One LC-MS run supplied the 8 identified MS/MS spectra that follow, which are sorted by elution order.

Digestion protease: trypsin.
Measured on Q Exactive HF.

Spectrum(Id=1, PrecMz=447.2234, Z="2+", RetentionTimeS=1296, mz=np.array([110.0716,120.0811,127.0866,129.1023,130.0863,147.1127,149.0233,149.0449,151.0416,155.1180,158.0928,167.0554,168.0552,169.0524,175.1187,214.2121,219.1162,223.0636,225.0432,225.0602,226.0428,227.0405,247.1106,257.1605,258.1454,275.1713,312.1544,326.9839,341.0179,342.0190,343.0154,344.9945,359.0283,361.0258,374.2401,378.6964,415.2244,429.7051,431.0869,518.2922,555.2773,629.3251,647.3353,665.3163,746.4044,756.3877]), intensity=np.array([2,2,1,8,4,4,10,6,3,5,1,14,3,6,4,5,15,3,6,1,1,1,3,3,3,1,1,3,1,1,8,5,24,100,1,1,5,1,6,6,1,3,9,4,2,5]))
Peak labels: y1 147.1127, y2 275.1713, y3 374.2401, y5 518.2922, y6 647.3353, y7 746.4044, b2 247.1106, y1-H2O 129.1023, y1-NH3 130.0863, y2-H2O 257.1605, y2-NH3 258.1454, y6-H2O 629.3251, b3-CH4SO 312.1544, b6-CH4SO 555.2773, a2 219.1162, precursor-CH4SO²⁺ 415.2244
ID: M(+15.99)VEGSVQK (confidence 99%)

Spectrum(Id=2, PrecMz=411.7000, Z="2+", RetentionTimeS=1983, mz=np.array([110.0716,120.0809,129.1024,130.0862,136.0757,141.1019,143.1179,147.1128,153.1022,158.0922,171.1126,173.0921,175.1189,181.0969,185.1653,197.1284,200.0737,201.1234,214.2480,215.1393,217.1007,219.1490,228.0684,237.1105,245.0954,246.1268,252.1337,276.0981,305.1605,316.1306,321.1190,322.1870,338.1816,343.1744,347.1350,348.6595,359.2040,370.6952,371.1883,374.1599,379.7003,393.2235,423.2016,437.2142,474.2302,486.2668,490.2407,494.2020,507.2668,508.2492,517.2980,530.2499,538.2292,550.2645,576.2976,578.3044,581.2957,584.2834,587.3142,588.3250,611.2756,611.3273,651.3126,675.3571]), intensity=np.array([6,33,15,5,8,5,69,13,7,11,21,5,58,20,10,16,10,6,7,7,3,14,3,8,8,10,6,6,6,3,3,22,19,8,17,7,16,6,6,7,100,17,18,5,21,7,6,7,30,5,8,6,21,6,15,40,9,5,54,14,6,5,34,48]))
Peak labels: y1 175.1189, y2 322.1870, y3 393.2235, y4 507.2668, y5 578.3044, y6 675.3571, y6²⁺ 338.1816, b2 245.0954, b3 316.1306, y1-NH3 158.0922, y2-NH3 305.1605, y4-NH3 490.2407, b2-CH4SO 181.0969, b3-CH4SO 252.1337, b5-CH4SO 437.2142, b6-CH4SO 584.2834, a2 217.1007, precursor-CH4SO²⁺ 379.7003, immonium F 120.0809
ID: M(+15.99)PANAFR (confidence 99%)

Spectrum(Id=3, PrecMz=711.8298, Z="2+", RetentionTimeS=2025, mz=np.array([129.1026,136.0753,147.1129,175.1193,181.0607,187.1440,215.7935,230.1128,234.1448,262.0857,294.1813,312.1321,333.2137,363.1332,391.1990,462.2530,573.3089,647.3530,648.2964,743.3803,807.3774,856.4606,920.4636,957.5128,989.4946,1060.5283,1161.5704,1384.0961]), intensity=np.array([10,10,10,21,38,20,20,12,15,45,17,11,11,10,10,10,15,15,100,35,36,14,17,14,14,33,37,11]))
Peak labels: y1 147.1129, y2 234.1448, y3 333.2137, y4 462.2530, y9 989.4946, y10 1060.5283, y11 1161.5704, b2 262.0857, b3 363.1332, y1-H2O 129.1026
ID: NM(+15.99)TAEQQAAEVSK (confidence 99%)

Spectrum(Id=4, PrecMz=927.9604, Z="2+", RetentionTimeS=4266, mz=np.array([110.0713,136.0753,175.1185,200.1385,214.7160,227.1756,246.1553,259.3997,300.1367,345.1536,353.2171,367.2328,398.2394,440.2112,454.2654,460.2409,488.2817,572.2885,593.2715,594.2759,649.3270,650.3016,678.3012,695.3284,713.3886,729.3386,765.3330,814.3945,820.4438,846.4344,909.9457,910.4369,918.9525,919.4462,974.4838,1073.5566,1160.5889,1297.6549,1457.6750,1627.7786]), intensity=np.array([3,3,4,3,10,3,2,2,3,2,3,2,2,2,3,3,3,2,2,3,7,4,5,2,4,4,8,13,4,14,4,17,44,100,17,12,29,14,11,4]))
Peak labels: y1 175.1185, y2 246.1553, y4 488.2817, y8 846.4344, y9 974.4838, y10 1073.5566, y11 1160.5889, y12 1297.6549, y12²⁺ 649.3270, y13 1457.6750, y13²⁺ 729.3386, y15 1627.7786, y15²⁺ 814.3945, b4 398.2394, b6 695.3284, y11-NH3²⁺ 572.2885, b6-NH3 678.3012, b7-NH3 765.3330, a2 200.1385, precursor-H2O²⁺ 918.9525, precursor-NH3²⁺ 919.4462, immonium H 110.0713
ID: QVGLC(+57.02)HSVQGTAEELAR (confidence 99%)

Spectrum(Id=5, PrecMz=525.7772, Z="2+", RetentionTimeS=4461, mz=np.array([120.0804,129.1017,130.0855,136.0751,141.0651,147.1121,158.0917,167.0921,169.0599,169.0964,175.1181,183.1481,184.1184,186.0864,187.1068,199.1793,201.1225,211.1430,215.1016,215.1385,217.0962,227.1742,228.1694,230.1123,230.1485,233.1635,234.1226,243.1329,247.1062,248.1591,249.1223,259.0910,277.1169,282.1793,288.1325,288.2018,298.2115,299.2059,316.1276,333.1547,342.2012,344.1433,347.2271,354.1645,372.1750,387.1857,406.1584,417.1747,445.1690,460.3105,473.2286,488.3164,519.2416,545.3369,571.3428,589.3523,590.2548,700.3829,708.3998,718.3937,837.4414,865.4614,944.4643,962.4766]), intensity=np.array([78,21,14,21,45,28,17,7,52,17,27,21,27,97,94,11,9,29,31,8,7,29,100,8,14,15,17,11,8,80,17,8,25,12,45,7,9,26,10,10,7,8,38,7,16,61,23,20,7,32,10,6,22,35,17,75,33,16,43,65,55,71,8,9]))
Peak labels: y1 147.1121, y2 248.1591, y3 347.2271, y4 460.3105, y5 589.3523, y6 718.3937, y7 865.4614, b2 186.0864, b3 333.1547, y1-H2O 129.1017, y1-NH3 130.0855, y2-H2O 230.1485, y5-H2O 571.3428, y6-H2O 700.3829, y8-NH3 962.4766, b2-NH3 169.0599, b3-NH3 316.1276, b4-NH3 445.1690, a2 158.0917, internal VT 201.1225, internal EL-CO 215.1385, internal EL 243.1329, internal FE-CO 249.1223, internal EE 259.0910, internal FE 277.1169, internal ELV 342.2012, internal EEL-H2O 354.1645, internal EEL 372.1750, internal FEE 406.1584, internal FEEL 519.2416, immonium F 120.0804
ID: ANFEELVTK (confidence 99%)

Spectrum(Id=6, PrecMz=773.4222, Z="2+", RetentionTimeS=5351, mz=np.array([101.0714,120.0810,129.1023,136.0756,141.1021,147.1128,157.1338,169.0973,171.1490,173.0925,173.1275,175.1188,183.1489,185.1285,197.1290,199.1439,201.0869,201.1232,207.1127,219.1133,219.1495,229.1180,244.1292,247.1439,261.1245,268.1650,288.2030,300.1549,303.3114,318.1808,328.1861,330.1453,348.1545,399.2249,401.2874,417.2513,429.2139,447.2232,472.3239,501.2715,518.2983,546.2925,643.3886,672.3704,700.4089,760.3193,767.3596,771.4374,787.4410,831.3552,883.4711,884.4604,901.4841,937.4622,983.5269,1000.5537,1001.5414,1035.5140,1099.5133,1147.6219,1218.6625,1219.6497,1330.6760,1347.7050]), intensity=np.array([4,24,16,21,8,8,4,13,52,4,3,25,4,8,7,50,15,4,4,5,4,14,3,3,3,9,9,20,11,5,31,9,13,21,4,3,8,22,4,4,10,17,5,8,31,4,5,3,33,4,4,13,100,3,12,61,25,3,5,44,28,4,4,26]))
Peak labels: y1 175.1188, y2 288.2030, y3 401.2874, y4 472.3239, y6 643.3886, y7 700.4089, y8 787.4410, y9 901.4841, y10 1000.5537, y11 1147.6219, y12 1218.6625, y13 1347.7050, b2 199.1439, b3 328.1861, b4 399.2249, b5 546.2925, y9-H2O 883.4711, y9-NH3 884.4604, y10-NH3 983.5269, y13-NH3 1330.6760, a2 171.1490, a5 518.2983, internal AI-CO 157.1338, internal EA-CO 173.0925, internal AI 185.1285, internal EA 201.0869, internal VE-CO 201.1232, internal AF 219.1133, internal FV-CO 219.1495, internal VE 229.1180, internal FV 247.1439, internal VEA 300.1549, internal AFV 318.1808, internal EAF-H2O 330.1453, internal EAF 348.1545, internal VEAF 447.2232, immonium F 120.0810
ID: VVEAFVNSGGNAILR (confidence 99%)

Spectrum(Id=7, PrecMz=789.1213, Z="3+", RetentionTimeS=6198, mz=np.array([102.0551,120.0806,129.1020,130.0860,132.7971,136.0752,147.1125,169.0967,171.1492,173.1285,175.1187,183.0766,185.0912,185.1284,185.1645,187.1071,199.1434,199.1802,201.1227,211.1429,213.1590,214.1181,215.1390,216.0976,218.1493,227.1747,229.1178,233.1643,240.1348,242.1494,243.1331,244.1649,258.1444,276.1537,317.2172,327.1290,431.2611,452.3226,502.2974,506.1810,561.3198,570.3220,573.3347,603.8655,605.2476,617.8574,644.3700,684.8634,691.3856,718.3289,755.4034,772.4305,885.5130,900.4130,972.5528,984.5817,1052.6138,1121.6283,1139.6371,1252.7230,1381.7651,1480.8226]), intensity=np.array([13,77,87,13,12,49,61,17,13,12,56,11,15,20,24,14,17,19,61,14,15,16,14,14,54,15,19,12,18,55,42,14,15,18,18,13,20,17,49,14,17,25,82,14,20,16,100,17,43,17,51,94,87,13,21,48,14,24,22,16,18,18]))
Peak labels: y1 147.1125, y2 218.1493, y3 317.2172, y4 431.2611, y5 502.2974, y6 573.3347, y7 644.3700, y8 772.4305, y9 885.5130, y10 984.5817, b4 452.3226, b11 1052.6138, b12 1139.6371, b12²⁺ 570.3220, b13 1252.7230, b14 1381.7651, b14²⁺ 691.3856, b15 1480.8226, y1-H2O 129.1020, y1-NH3 130.0860, y2-NH3 201.1227, y8-NH3 755.4034, b12-H2O 1121.6283, b12-H2O²⁺ 561.3198, b13-H2O²⁺ 617.8574, internal VI-CO 185.1645, internal LI-CO 199.1802, internal PL 211.1429, internal VI 213.1590, internal NV 214.1181, internal LE-CO 215.1390, internal TN 216.0976, internal LI 227.1747, internal EV 229.1178, internal ISG-H2O 240.1348, internal IQ 242.1494, internal LE 243.1331, internal ISG 258.1444, immonium E 102.0551
ID: KPLIISGTNAGSLEVIQAAANVAK (confidence 99%)

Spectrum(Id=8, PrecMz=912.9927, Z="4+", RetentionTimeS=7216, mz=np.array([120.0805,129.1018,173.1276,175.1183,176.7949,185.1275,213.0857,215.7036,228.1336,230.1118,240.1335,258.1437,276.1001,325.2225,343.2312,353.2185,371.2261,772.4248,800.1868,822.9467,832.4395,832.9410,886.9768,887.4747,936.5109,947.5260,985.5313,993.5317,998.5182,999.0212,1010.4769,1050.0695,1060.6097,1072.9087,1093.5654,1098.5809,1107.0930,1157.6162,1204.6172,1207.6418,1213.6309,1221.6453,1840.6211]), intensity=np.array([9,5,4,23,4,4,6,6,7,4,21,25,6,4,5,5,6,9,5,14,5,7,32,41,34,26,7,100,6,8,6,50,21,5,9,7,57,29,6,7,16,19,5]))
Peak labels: y1 175.1183, y13²⁺ 772.4248, y14²⁺ 822.9467, y15²⁺ 886.9768, y16²⁺ 936.5109, y17²⁺ 993.5317, y18²⁺ 1050.0695, y19²⁺ 1107.0930, y20²⁺ 1157.6162, y21²⁺ 1221.6453, y29³⁺ 1093.5654, b3 258.1437, b4 371.2261, b10 947.5260, b11 1060.6097, b12 1207.6418, b16²⁺ 832.4395, y19-NH3²⁺ 1098.5809, b3-H2O 240.1335, b4-H2O 353.2185, a2 129.1018, a4 343.2312, internal LA 185.1275, internal NI 228.1336, internal QT 230.1118, internal M(+15.99)Q 276.1001, b16²⁺ iso1 832.9410, y15²⁺ iso1 887.4747
ID: VGTLPSHLAALM(+15.99)QTNINVQTLLTEAILTENRDR (confidence 90%)